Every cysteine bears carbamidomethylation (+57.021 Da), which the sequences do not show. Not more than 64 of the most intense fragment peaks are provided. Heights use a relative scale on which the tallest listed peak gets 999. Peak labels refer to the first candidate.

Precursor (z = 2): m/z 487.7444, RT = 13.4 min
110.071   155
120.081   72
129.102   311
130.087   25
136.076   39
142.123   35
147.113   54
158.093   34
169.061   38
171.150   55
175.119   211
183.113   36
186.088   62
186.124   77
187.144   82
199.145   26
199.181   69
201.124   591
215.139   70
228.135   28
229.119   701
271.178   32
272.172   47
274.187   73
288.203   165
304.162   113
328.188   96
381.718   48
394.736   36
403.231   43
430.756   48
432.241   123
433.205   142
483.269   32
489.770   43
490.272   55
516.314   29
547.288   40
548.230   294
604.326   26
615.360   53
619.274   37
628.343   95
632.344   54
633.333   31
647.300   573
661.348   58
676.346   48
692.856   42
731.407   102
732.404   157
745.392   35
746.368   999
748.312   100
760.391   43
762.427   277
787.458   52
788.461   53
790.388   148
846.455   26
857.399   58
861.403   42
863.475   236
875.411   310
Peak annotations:
175.119 y1
304.162 y2
433.205 y3
548.230 y4
647.300 y5
746.368 y6
875.411 y7
229.119 b2
328.188 b3
158.093 y1-NH3
857.399 y7-H2O
201.124 a2
171.150 internal VV-CO
199.145 internal VV
Possible identities:
1) VEVVDEER (0.99)
Error: +2.7 ppm; Cleavages seen: 7 of 7; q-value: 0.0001; Organism: Mus musculus; Precursor neutral mass: 973.474 Da

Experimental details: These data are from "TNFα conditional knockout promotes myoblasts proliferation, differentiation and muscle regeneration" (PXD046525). Material from Mus musculus was analysed. Conditions of this sample: material: primary myoblasts; genotype: floxed control (Tnf flox); time: 2 days differentiation; extract: nuclear protein fraction. Peptides were produced with trypsin as the protease. Fragmentation by HCD; spectra measured on Orbitrap Exploris 480.